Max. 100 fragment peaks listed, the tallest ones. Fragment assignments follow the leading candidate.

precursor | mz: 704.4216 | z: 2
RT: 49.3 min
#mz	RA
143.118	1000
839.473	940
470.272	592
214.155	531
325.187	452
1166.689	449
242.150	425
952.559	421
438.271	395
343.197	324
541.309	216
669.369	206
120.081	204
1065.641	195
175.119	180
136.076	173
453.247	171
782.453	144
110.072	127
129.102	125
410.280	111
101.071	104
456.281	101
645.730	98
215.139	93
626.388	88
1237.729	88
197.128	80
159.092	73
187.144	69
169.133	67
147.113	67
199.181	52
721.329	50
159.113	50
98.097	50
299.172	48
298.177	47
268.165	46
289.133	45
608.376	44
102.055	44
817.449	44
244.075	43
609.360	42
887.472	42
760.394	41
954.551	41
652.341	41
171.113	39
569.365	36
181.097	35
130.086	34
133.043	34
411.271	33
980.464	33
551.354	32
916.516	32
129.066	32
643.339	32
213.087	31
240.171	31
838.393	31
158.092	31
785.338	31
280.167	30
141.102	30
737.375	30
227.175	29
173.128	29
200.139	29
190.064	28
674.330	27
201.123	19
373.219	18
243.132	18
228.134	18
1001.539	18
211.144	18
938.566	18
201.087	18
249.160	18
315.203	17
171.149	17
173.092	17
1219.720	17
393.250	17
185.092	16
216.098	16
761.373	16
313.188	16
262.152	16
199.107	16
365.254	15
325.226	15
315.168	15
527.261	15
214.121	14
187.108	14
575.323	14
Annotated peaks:
Imm-Q: 101.07
a1: 143.12
y1-NH3: 158.09
b1: 171.11
int AT: 173.09
y1: 175.12
int PT-H2O: 181.10
int TL-CO: 187.14
int TL-H2O: 197.13
int PT: 199.11
int LL-CO: 199.18
a2: 214.16
int TL: 215.14
int LL: 227.18
b2: 242.15
int GLQ: 299.17
int LQA: 313.19
a3: 315.20
b3-H2O: 325.19
b3: 343.20
y3: 373.22
b4-H2O: 438.27
y4-NH3: 453.25
b4: 456.28
y4: 470.27
y5: 541.31
b5-H2O: 551.35
b5: 569.37
b6-H2O: 608.38
b6: 626.39
y6-NH3: 652.34
y6: 669.37
y7: 782.45
y8: 839.47
b9: 938.57
y9: 952.56
y10: 1065.64
y11: 1166.69
y12-H2O: 1219.72
y12: 1237.73
Best candidate: [Carbamidomethyl]-LATLLGLQAPPTR
Reliability: tentative, 60%
Not ruled out: n/a

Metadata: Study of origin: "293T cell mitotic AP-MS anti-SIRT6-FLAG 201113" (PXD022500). The sample derives from Homo sapiens. The sample: strain: HEK293T; material: cells; treatment: paclitaxel (mitotic arrest); time: mitosis; medium: DMEM with 10% fetal bovine serum; extract: anti-FLAG immunoprecipitation, in-gel digest. Digestion was done with trypsin. Instrument and fragmentation method: Q Exactive HF, HCD.